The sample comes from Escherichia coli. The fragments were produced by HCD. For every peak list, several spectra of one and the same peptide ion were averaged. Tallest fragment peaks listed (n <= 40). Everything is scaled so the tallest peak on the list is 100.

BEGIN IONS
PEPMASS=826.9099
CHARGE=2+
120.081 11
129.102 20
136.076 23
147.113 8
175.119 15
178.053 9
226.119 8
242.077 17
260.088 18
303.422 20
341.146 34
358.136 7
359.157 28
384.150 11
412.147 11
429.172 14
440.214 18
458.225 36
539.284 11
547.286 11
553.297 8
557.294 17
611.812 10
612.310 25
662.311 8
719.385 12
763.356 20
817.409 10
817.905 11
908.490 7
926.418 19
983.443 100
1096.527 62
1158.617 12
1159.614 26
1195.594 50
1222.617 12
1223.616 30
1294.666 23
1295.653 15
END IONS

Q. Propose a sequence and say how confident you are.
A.
1. DGSVVVLGYTDRIGSD (prob. 0.99)

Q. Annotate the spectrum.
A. 136.076 Imm-Y, 242.077 b3-H2O, 260.088 b3, 341.146 b4-H2O, 359.157 b4, 440.214 b5-H2O, 458.225 b5, 539.284 b6-H2O, 547.286 y5, 557.294 b6, 662.311 y6, 763.356 y7, 817.905 precursor-H2O²⁺, 926.418 y8, 983.443 y9, 1096.527 y10, 1195.594 y11, 1294.666 y12, 1295.653 y12 13C

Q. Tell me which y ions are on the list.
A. y5, y6, y7, y8, y9, y10, y11 and y12.